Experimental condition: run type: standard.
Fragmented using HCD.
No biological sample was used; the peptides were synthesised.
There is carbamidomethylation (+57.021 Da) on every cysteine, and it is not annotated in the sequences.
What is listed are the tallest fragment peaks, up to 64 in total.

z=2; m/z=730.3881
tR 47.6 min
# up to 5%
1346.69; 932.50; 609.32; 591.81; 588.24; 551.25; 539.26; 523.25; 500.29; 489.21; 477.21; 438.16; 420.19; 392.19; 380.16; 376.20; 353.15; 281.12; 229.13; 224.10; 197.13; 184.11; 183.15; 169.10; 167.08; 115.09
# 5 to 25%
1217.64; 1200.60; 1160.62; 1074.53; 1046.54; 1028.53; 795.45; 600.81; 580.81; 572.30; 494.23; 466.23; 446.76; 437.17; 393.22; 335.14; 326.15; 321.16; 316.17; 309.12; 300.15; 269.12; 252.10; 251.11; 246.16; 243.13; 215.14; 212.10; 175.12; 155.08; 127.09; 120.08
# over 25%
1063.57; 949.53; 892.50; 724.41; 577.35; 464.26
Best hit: LEGPNGPAFLAFAR
Confidence in the match: confident, 99%
PTMs: none
Mass error: -0.2 ppm
Share of listed intensity explained: 83%
Measured neutral mass: 1458.762 Da
Order not fixed by the main ion series: none
Marked peaks: 175.12 -> y1, 246.16 -> y2, 393.22 -> y3, 464.26 -> y4, 577.35 -> y5, 724.41 -> y6, 795.45 -> y7, 892.50 -> y8, 446.76 -> y8 2+, 949.53 -> y9, 1063.57 -> y10, 1160.62 -> y11, 580.81 -> y11 2+, 1217.64 -> y12, 609.32 -> y12 2+, 1346.69 -> y13, 243.13 -> b2, 300.15 -> b3, 229.13 -> y2-NH3, 376.20 -> y3-NH3, 932.50 -> y9-NH3, 1046.54 -> y10-NH3, 572.30 -> y11-NH3 2+, 600.81 -> y12-NH3 2+, 494.23 -> b5-NH3, 551.25 -> b6-NH3, 215.14 -> a2, 127.09 -> int GP-CO, 155.08 -> int GP, 169.10 -> int PA, 184.11 -> int PN-CO, 212.10 -> int PN, 269.12 -> int GPN, 316.17 -> int PAF, 326.15 -> int GPNG, 500.29 -> int PAFLA, 120.08 -> imm. F